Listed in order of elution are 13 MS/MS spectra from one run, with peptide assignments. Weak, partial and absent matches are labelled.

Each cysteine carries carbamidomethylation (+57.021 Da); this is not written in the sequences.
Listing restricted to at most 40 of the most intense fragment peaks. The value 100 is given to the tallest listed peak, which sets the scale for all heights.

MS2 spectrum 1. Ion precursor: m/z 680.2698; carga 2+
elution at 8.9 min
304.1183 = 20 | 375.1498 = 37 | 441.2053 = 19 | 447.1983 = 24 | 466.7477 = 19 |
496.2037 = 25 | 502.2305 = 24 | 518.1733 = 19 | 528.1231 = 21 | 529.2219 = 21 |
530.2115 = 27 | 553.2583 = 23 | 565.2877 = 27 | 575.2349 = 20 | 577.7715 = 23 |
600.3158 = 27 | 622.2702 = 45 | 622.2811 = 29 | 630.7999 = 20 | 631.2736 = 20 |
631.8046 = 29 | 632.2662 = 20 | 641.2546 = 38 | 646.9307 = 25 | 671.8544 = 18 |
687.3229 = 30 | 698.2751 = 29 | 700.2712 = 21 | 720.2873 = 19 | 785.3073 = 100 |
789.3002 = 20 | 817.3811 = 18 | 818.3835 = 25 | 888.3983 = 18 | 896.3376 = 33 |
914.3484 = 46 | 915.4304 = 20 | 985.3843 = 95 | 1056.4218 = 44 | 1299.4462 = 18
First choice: SSEAAESGS(ph)PETK [70%]; else SSEAAESGSPET(ph)K [25%]
Positional isomers that this scan does not fully resolve.
Precursor neutral mass: 1358.525 Da
What each peak is for the leading candidate: 641.2546 y(5), 698.2751 y(6) +G, 785.3073 y(7) +S, 914.3484 y(8) +E, 985.3843 y(9) +A, 1056.4218 y(10) +A, 304.1183 b(3) +SSE, 375.1498 b(4) +A, 575.2349 b(6) +AE, 687.3229 y(7)-H3PO4, 896.3376 y(8)-H2O, 631.2736 prec-H3PO4²⁺

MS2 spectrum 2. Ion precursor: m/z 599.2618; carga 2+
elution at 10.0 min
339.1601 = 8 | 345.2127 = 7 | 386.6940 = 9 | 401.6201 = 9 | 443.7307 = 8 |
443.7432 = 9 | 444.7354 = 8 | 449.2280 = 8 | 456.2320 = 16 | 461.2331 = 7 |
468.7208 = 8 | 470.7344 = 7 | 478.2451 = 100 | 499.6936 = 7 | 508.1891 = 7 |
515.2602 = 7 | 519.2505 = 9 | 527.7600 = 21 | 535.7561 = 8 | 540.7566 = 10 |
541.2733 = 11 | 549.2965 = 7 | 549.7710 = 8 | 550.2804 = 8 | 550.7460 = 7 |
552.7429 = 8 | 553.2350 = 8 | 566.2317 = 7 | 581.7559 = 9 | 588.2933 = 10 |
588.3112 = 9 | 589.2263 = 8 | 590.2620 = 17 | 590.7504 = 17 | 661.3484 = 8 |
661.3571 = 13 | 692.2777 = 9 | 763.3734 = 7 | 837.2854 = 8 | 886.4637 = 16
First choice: GSS(ph)PQNTTTPK [60%]
Precursor neutral mass: 1196.509 Da
What each peak is: 345.2127 y(3) +TPK, 661.3484 y(6) +NTT, 886.4637 y(8) +PQ, 443.7307 y(8)²⁺, 386.6940 y(7)-NH3²⁺, 478.2451 y(9)-H3PO4²⁺, 553.2350 b(6)-H3PO4, 550.2804 prec-H3PO4²⁺, 590.2620 prec-H2O²⁺, 590.7504 prec-NH3²⁺

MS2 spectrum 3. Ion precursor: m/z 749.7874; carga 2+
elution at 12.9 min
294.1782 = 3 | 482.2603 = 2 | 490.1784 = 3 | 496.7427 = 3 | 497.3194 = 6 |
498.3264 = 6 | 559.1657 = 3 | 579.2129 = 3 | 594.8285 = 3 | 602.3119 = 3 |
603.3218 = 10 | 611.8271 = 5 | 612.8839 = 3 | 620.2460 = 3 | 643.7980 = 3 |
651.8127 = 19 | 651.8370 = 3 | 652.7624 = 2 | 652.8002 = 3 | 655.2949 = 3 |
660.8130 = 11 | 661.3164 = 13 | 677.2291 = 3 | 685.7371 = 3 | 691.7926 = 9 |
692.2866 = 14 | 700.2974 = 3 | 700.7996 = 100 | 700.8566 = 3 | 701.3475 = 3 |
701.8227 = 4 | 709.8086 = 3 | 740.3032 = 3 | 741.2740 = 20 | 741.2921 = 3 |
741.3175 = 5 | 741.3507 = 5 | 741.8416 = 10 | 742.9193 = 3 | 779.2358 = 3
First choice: CRT(ph)LS(ph)GS(ph)PRPK [55%]
Precursor neutral mass: 1497.560 Da
What each peak is: 497.3194 y(4), 579.2129 b(9)-H3PO4²⁺, 700.7996 prec-H3PO4²⁺, 741.2740 prec-NH3²⁺

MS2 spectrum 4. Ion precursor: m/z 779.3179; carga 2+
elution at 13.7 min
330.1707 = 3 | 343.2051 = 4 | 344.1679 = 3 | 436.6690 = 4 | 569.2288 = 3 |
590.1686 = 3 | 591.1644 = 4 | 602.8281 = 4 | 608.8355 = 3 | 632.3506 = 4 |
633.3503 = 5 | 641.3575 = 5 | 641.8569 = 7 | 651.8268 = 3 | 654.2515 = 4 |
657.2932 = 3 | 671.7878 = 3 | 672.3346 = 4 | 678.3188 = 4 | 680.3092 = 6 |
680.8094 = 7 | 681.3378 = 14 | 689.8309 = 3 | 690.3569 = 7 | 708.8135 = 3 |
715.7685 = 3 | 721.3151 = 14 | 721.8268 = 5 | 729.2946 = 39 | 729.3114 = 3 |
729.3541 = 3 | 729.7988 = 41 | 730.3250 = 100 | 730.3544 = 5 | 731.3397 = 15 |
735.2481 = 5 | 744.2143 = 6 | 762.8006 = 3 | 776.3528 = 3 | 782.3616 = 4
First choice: not identified
Precursor neutral mass: 1556.621 Da

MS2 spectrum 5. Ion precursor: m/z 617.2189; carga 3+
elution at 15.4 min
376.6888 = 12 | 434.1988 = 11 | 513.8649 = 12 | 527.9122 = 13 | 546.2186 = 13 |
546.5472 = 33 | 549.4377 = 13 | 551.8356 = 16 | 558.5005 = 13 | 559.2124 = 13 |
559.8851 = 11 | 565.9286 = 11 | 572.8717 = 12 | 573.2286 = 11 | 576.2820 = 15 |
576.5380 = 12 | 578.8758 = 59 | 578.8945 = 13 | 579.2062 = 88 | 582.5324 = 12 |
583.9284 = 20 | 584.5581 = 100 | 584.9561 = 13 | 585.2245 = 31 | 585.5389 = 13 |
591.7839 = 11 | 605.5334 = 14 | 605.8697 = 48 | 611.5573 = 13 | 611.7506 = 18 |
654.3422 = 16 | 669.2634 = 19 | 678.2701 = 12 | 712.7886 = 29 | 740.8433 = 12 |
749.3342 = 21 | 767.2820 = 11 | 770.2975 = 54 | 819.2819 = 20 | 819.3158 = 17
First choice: DPDS(ph)DEDEDYERER [90%]
Chemical formula: C69H101N20O38P
Monoisotopic mass: 1848.6323 Da
Backbone bonds with an ion: 5 of 13
Precursor neutral mass: 1848.635 Da
Peptide ends: one end was not made by the enzyme
What each peak is: 376.6888 y(5)²⁺, 434.1988 y(6)²⁺ +D, 678.2701 y(10)²⁺, 819.2819 y(12)²⁺ +DS(ph), 578.8758 y(13)³⁺ +P, 611.7506 y(9)-H2O²⁺, 669.2634 y(10)-H2O²⁺, 712.7886 y(11)-H3PO4²⁺, 770.2975 y(12)-H3PO4²⁺, 584.5581 prec-H3PO4³⁺, 579.2062 y(13)³⁺+i

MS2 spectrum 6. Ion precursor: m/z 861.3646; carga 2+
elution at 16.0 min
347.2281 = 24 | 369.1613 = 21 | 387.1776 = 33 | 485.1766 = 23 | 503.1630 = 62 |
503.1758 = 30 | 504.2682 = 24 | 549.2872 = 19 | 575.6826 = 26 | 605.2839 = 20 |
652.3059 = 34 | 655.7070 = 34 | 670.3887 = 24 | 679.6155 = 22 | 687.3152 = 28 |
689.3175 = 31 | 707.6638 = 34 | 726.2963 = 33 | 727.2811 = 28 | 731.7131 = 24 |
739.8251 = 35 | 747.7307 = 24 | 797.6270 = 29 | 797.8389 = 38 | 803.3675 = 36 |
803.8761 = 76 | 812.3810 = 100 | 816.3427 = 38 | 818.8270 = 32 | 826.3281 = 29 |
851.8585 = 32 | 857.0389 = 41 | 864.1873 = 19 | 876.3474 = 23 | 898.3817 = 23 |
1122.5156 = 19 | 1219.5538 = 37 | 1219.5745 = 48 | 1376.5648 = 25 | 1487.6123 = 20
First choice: PHS(ph)TPPQSCTSDLSK [45%]; else PHST(ph)PPQSCTSDLSK [35%]
Positional isomers that this scan does not fully resolve.
Precursor neutral mass: 1720.715 Da
What each peak is for the leading candidate: 347.2281 y(3) +LSK, 549.2872 y(5) +SD, 1122.5156 y(10), 1219.5538 y(11) +P, 1487.6123 y(13) +S(ph)T, 503.1630 b(4), 652.3059 y(12)-NH3²⁺, 812.3810 prec-H3PO4²⁺

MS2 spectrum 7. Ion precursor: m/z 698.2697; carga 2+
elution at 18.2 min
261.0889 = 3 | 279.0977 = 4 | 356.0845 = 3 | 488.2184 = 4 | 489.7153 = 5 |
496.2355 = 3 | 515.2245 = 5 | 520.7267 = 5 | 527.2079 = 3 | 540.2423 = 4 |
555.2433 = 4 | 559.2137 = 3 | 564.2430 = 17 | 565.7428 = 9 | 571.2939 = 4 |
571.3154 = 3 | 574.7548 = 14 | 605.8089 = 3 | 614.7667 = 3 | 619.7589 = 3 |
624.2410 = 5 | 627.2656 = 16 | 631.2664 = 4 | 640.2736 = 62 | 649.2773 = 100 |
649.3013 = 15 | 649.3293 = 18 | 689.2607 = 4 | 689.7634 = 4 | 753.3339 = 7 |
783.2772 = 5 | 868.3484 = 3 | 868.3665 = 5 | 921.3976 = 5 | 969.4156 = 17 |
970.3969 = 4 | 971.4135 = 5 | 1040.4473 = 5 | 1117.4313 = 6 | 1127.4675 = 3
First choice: S(ph)TSATDTHHVEM [95%]
Chemical formula: C52H83N16O25PS
Monoisotopic mass: 1394.5174 Da
Backbone bonds with an ion: 8 of 11
Precursor neutral mass: 1394.525 Da
Peptide ends: one end was not made by the enzyme
What each peak is: 279.0977 y(2) +EM, 515.2245 y(4) +HV, 753.3339 y(6) +TH, 868.3665 y(7) +D, 969.4156 y(8) +T, 1040.4473 y(9) +A, 520.7267 y(9)²⁺, 1127.4675 y(10) +S, 564.2430 y(10)²⁺, 614.7667 y(11)²⁺ +T, 356.0845 b(3) +S(ph)TS, 1117.4313 b(10), 559.2137 b(10)²⁺, 261.0889 y(2)-H2O, 555.2433 y(10)-H2O²⁺, 574.7548 b(11)-H3PO4²⁺, 649.2773 prec-H3PO4²⁺, 689.2607 prec-H2O²⁺, 689.7634 prec-H2O²⁺+i

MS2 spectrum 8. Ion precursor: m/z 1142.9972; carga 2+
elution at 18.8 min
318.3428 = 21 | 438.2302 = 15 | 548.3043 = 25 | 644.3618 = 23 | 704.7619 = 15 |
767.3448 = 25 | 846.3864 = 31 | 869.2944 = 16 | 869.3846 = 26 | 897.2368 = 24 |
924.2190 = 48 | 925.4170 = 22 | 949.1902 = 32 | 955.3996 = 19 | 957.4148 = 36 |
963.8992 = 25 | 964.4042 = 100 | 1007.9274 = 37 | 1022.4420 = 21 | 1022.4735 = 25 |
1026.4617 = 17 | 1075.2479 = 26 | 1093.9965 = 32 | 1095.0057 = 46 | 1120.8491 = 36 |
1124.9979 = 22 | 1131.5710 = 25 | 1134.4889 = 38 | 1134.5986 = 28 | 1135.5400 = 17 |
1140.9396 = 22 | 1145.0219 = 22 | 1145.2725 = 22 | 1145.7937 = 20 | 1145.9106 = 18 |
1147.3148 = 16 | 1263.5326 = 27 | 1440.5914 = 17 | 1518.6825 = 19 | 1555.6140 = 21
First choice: LASSPSTSDGGTDSPGTASPS(ph)PTK [30%]; else LASSPSTSDGGTDSPGTAS(ph)PSPTK [15%]
Positional isomers that this scan does not fully resolve.
Precursor neutral mass: 2283.980 Da
What each peak is for the leading candidate: 767.3448 y(7), 925.4170 y(9) +GT, 1022.4420 y(10) +P, 963.8992 y(20)²⁺, 846.3864 b(9), 1263.5326 b(14), 1518.6825 b(17) +PGT, 955.3996 y(20)-NH3²⁺, 438.2302 b(5)-H2O, 1093.9965 prec-H3PO4²⁺, 1134.4889 prec-NH3²⁺

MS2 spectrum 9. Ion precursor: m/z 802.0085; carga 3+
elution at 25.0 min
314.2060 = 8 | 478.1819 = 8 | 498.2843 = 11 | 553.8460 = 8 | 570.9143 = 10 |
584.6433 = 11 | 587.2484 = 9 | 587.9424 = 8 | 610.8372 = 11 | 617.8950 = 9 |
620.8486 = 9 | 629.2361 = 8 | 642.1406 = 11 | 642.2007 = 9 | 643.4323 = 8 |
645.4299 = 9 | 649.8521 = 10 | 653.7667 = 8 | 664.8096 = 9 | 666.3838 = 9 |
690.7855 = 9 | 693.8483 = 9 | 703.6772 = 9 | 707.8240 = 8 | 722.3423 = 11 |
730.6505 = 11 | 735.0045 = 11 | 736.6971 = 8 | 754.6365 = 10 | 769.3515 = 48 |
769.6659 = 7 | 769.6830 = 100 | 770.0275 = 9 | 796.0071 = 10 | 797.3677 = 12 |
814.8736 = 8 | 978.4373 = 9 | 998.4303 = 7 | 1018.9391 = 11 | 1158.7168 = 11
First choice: VDHGAEIITQS(ph)PGRSS(ph)VAS(ph)PR [15%]; else VDHGAEIITQS(ph)PGRS(ph)SVAS(ph)PR [15%]
Positional isomers that this scan does not fully resolve.
Precursor neutral mass: 2403.004 Da
What each peak is for the leading candidate: 587.2484 y(10)²⁺, 998.4303 y(17)²⁺, 730.6505 y(19)³⁺ +HG, 722.3423 b(7), 664.8096 b(12)²⁺, 814.8736 b(15)²⁺ +GRS, 978.4373 y(9)-H3PO4, 769.3515 prec-H3PO4³⁺, 796.0071 prec-H2O³⁺, 478.1819 int(S(ph)PGR), 769.6830 prec-H3PO4³⁺+i

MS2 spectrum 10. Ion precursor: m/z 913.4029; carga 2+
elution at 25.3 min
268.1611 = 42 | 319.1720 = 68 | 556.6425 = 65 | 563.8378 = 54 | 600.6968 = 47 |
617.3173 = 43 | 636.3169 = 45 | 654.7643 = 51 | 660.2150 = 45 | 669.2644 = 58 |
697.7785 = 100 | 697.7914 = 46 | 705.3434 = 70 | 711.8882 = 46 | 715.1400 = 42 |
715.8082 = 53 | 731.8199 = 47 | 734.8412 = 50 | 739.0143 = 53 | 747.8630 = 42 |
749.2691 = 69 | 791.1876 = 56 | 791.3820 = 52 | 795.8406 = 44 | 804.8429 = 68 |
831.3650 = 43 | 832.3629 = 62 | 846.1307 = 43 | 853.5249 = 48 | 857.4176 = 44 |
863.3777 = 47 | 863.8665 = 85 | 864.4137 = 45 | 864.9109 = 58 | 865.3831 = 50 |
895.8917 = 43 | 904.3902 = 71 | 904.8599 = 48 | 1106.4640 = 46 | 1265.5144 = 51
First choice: RVLS(ph)GQDDEEQGLTAQ [60%]
Precursor neutral mass: 1824.791 Da
What each peak is: 617.3173 y(6), 669.2644 b(11)²⁺, 697.7785 b(12)²⁺ +G, 804.8429 b(14)²⁺ +LT, 705.3434 b(13)-H3PO4²⁺, 795.8406 b(14)-H2O²⁺, 791.3820 b(15)-H3PO4²⁺, 831.3650 b(15)-H2O²⁺, 864.4137 prec-H3PO4²⁺, 904.3902 prec-H2O²⁺, 864.9109 prec-H3PO4²⁺+i

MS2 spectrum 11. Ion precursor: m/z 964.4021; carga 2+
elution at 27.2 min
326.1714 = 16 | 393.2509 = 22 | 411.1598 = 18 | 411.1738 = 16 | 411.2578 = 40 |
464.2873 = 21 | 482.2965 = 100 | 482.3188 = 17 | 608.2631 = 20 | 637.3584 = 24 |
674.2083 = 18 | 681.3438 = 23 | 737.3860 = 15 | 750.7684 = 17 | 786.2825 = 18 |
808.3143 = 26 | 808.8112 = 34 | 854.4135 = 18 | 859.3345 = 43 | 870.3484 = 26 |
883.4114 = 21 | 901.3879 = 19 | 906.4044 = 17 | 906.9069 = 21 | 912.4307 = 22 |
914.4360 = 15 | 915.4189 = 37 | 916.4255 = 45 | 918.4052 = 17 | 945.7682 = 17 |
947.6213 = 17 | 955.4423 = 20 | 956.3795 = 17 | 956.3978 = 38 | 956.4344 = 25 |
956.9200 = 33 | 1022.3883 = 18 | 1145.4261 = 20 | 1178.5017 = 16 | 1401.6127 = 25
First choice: PLSLAGDEETECQSS(ph)PK [65%]; else PLSLAGDEETECQS(ph)SPK [15%]
Positional isomers that this scan does not fully resolve.
Precursor neutral mass: 1926.790 Da
What each peak is for the leading candidate: 411.1598 y(3) +S(ph)PK, 786.2825 y(6) +CQS, 1145.4261 y(9) +ETE, 859.3345 y(15)²⁺, 411.2578 b(4), 482.2965 b(5) +A, 912.4307 b(9), 918.4052 y(8)-H3PO4, 750.7684 y(13)-NH3²⁺, 393.2509 b(4)-H2O, 464.2873 b(5)-H2O, 915.4189 prec-H3PO4²⁺

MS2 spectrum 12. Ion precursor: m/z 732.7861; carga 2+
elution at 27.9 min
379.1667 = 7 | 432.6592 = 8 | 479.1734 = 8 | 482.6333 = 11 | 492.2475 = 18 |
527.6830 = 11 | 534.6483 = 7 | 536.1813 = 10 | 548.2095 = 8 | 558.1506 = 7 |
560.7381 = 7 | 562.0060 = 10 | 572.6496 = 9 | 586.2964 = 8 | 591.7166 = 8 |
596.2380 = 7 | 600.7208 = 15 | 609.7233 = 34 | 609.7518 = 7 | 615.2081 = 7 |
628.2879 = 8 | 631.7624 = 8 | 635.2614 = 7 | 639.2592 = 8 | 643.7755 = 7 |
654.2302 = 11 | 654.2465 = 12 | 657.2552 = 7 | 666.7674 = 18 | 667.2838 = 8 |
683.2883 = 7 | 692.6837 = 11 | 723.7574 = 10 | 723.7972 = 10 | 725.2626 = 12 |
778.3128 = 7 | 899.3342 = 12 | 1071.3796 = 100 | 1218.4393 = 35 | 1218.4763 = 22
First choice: RNS(ph)SEASSGDFLD [20%]; else RNSS(ph)EASSGDFLD [20%]
Positional isomers that this scan does not fully resolve.
Precursor neutral mass: 1463.558 Da
What each peak is for the leading candidate: 654.2302 b(5), 725.2626 b(6) +A, 899.3342 b(8) +SS, 1071.3796 b(10) +GD, 536.1813 b(10)²⁺, 1218.4393 b(11) +F, 609.7233 b(11)²⁺, 635.2614 y(6)-H2O, 527.6830 b(10)-NH3²⁺, 560.7381 b(11)-H3PO4²⁺, 600.7208 b(11)-H2O²⁺, 657.2552 b(12)-H2O²⁺

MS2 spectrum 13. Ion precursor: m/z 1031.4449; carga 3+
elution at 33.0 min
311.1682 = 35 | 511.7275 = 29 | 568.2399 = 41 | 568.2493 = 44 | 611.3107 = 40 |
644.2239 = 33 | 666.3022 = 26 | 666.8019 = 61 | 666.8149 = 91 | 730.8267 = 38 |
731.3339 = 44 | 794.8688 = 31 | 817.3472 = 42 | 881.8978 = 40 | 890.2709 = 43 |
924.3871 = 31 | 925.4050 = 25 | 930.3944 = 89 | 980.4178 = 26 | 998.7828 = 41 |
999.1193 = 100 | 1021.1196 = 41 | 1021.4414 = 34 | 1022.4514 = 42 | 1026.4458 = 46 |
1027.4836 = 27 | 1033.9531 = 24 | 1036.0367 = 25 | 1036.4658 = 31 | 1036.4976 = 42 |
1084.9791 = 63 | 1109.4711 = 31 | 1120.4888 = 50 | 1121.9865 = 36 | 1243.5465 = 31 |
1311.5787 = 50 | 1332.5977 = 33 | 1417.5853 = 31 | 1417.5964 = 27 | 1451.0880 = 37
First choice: HGGS(ph)PQPLATT(ph)PLSQEPVNPPSEAS(ph)PTR [70%]; else HGGS(ph)PQPLATTPLS(ph)QEPVNPPSEAS(ph)PTR [10%]; else HGGS(ph)PQPLATT(ph)PLSQEPVNPPS(ph)EASPTR [5%]
Positional isomers that this scan does not fully resolve.
Precursor neutral mass: 3091.313 Da
What each peak is for the leading candidate: 924.3871 y(8), 1021.4414 y(9) +P, 568.2399 y(10)²⁺ +N, 666.3022 y(12)²⁺ +PV, 730.8267 y(13)²⁺ +E, 794.8688 y(14)²⁺ +Q, 1033.9531 y(18)²⁺, 644.2239 b(6), 925.4050 b(9) +PLA, 1026.4458 b(10) +T, 1417.5964 b(13) +T(ph)PL, 1036.4658 b(19)²⁺, 1084.9791 b(20)²⁺ +P, 1109.4711 b(11)-H3PO4, 1311.5787 b(25)-H3PO4²⁺, 1451.0880 b(27)-NH3²⁺, 998.7828 prec-H3PO4³⁺, 731.3339 y(13)²⁺+i, 999.1193 prec-H3PO4³⁺+i, 1022.4514 y(9)+i

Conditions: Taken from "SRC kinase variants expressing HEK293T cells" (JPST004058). The sample was sourced from Homo sapiens. The sample: strain: HEK293T; material: cell lysate; extract: TiO2 phosphopeptide enrichment; genotype: GFP only (control). Digestion of the proteins employed trypsin.